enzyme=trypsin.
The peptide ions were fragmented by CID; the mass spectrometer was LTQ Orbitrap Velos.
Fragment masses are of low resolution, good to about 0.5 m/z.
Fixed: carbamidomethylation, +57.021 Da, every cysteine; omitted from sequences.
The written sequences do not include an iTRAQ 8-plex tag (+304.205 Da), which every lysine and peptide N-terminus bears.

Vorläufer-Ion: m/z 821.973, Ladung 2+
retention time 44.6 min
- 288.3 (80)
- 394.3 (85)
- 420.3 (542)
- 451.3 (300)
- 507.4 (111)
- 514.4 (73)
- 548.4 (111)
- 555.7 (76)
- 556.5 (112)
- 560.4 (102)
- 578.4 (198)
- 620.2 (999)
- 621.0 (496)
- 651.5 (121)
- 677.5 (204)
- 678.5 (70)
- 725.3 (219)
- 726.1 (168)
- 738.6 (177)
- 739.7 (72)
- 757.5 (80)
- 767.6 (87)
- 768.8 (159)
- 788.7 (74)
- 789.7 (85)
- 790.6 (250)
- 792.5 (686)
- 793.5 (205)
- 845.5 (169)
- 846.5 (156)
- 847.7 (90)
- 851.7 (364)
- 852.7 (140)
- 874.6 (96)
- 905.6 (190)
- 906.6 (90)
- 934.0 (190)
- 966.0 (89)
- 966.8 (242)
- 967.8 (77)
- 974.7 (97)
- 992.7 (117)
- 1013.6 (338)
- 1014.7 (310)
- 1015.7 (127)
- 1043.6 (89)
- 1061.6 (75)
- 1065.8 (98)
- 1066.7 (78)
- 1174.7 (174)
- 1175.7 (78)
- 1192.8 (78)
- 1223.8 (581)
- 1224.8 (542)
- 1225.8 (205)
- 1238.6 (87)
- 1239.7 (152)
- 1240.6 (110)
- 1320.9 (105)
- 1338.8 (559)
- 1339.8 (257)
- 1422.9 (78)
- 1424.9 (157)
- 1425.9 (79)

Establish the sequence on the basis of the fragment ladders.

The precursor has m/z 821.973 and charge 2+, which gives a neutral mass of 1641.931 Da.

Series: y; read from: C-terminus; start: water plus a proton (19.018):
y1 451.3: +432.3 = K(+304.21)
y3 651.5: +200.2 = maybe A + E, or L/I + S, or T + V; order not shown
y4 738.6: +87.1 = S
y5 851.7: +113.1 = L/I
y6 966.8: +115.1 = D
y7 1065.8: +99.0 = V
y9 1223.8: +158.0 = maybe A + S, or G + T; order not shown
Last y ion to whole peptide (MH+): 419.1 = D with the terminal +304.21

b ladder, starting at 1.007 for a proton, read from the N-terminus:
b1 420.3: +419.3 = D with the terminal +304.21
b2 507.4: +87.1 = S
b3 578.4: +71.0 = A
b4 677.5: +99.1 = V
b5 792.5: +115.0 = D
b6 905.6: +113.1 = L/I
b7 992.7: +87.1 = S
b9 1192.8: +200.1 = maybe A + E, or L/I + S, or T + V; order not shown
Mass difference, last b ion to MH+ minus H2O: 432.1 = K(+304.21)

These singly charged ions give only part of the sequence: DSAVDLS[200.1]K. I and L are not distinguished.

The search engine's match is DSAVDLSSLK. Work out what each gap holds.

- SL: calculated 200.116, observed 200.1
Whole peptide: calculated 1641.940 Da, measured 1641.931.

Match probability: 99%
Ions assigned:
| m/z | ion |
|---|---|
| 792.5 | b5 |
| 1223.8 | y9 |
| 420.3 | b1 |
| 1224.8 | y9 iso1 |
| 851.7 | y5 |
| 451.3 | y1 |
| 966.8 | y6 |
| 793.5 | b5 iso1 |
| 677.5 | b4 |
| 578.4 | b3 |
| 905.6 | b6 |
| 738.6 | y4 |
| 1174.7 | b9-H2O |
| 852.7 | y5 iso1 |
| 651.5 | y3 |
| 992.7 | b7 |
| 507.4 | b2 |
| 560.4 | b3-H2O |
| 1065.8 | y7 |
| 974.7 | b7-H2O |
| 906.6 | b6 iso1 |
| 1175.7 | b9-H2O iso1 |
| 1066.7 | y7 iso1 |
| 1192.8 | b9 |
| 967.8 | y6 iso1 |
| 1061.6 | b8-H2O |
| 739.7 | y4 iso1 |
| 678.5 | b4 iso1 |